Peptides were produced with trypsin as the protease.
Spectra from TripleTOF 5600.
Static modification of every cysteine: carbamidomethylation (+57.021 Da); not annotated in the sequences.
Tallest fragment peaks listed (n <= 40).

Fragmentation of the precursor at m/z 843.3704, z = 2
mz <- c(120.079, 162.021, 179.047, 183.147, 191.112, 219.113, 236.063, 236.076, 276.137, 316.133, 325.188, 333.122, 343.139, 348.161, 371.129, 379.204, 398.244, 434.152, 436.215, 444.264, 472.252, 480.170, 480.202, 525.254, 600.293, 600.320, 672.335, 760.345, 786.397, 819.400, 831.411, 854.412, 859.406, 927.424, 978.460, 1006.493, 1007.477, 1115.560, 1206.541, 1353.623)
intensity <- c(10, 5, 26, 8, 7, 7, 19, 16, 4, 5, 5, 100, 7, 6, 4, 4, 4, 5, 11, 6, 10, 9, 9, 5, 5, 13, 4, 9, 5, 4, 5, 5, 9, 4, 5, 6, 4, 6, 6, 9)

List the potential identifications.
{"FAEPIGGFQCVFPGC": "99%"}

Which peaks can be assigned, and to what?
- imm. F, 120.08
- y1, 179.05
- b2, 219.11
- internal-PIGG, 325.19
- y3, 333.12
- b3, 348.16
- internal-PIGGF, 472.25
- b7, 672.34
- b8, 819.40
- b11, 1206.54
- b12, 1353.62